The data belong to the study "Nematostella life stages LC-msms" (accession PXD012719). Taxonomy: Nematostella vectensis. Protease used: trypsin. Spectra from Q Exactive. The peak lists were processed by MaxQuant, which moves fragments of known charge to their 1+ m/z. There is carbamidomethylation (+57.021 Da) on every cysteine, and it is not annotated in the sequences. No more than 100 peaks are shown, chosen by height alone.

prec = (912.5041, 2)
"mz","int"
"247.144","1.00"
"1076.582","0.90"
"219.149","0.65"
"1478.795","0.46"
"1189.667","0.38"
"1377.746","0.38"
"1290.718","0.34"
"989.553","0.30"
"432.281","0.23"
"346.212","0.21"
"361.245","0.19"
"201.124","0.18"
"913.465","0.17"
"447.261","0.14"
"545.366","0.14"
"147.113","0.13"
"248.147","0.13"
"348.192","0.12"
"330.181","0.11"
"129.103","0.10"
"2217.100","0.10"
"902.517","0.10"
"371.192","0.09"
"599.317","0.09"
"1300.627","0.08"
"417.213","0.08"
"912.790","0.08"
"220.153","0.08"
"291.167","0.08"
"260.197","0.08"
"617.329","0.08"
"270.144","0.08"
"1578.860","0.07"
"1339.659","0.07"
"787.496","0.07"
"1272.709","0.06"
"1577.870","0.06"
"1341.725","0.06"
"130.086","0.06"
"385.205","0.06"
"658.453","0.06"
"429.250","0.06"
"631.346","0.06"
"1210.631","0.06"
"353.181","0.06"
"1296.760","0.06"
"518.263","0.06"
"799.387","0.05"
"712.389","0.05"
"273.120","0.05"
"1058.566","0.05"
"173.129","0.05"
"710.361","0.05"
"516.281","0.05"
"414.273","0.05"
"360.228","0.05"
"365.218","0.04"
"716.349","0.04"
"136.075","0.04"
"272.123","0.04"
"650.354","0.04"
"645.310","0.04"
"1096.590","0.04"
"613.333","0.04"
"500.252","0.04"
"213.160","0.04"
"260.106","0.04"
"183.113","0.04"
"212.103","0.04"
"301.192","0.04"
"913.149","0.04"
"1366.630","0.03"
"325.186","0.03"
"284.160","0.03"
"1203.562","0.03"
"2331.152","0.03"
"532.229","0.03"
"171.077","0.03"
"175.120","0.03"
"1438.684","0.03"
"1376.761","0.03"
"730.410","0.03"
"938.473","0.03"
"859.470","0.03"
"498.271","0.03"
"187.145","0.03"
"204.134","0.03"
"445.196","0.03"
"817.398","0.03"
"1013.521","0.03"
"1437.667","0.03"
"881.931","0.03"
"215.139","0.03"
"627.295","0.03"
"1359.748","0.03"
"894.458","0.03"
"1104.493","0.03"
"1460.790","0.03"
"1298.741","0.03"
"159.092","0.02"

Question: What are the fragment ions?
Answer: 147.113 = y1 +K; 260.197 = y2 +I; 361.245 = y3 +T; 432.281 = y4 +A; 545.366 = y5 +L; 658.453 = y6 +L; 787.496 = y7 +E; 902.517 = y8 +D; 989.553 = y9 +S; 1076.582 = y10 +S; 1189.667 = y11 +L; 1290.718 = y12 +T; 1377.746 = y13 +S; 1478.795 = y14 +T; 1577.870 = y15 +V; 247.144 = b2 +VF; 346.212 = b3 +V; 447.261 = b4 +T; 129.103 = y1-H2O; 130.086 = y1-NH3; 414.273 = y4-H2O; 1058.566 = y10-H2O; 1272.709 = y12-H2O; 1359.748 = y13-H2O; 1460.790 = y14-H2O; 429.250 = b4-H2O; 516.281 = b5-H2O; 617.329 = b6-H2O; 730.410 = b7-H2O; 219.149 = a2; 173.129 = int VT-CO; 183.113 = int VT-H2O; 187.145 = int TL-CO; 201.124 = int VT; 215.139 = int TL; 330.181 = int FVT-H2O; 348.192 = int FVT; 445.196 = int SDEL; 220.153 = a2 M+1; 248.147 = b2 M+1; 1578.860 = y15 M+1

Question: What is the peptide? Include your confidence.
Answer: VFVTSTLSSDELLATIK - 0.99